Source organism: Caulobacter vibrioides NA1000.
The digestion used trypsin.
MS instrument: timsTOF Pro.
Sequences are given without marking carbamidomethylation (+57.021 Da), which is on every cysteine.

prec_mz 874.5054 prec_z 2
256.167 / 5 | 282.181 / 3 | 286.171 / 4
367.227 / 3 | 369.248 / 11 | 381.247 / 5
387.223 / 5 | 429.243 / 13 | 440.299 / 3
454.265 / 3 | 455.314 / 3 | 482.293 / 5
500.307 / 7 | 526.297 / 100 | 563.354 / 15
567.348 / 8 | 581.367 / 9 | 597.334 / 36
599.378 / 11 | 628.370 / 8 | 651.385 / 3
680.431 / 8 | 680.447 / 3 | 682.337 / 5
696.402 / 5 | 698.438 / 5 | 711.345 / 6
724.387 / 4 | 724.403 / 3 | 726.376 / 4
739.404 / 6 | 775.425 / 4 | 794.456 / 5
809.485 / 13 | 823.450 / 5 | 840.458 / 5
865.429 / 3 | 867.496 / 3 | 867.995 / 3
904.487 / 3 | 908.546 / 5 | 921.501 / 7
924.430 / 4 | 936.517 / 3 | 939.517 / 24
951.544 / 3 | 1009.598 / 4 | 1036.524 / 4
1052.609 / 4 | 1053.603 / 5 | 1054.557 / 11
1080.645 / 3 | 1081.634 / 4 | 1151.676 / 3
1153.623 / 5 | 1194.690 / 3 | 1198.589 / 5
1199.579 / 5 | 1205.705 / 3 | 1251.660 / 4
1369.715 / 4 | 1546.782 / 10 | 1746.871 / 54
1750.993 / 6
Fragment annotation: [(256.17, "b3"), (369.25, "b4"), (381.25, "int LVAP"), (429.24, "y5"), (526.30, "y6"), (597.33, "y7"), (696.40, "y8"), (739.40, "b8"), (794.46, "y17-H2O++"), (809.49, "y9"), (840.46, "b9"), (908.55, "y10"), (921.50, "b10-H2O"), (939.52, "b10"), (1009.60, "y11"), (1052.61, "b11"), (1053.60, "b11 isotope"), (1080.65, "y12"), (1151.68, "b12"), (1194.69, "y13"), (1205.71, "b13-NH3")]
Proposed sequence: AALLANNATVLVAPPGAGK, 0.99
Modified residues: none | Matched intensity: 50% | Bonds covered: 11 of 18 | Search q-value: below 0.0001 | Protein match: ATP-dependent helicase hrpB (CCNA_01243, A0A0H3C8Z1) | Position in protein: 23-41 | Organism: Caulobacter vibrioides | Residues the ladder does not order: A1-L3, A5-N6, P15-K19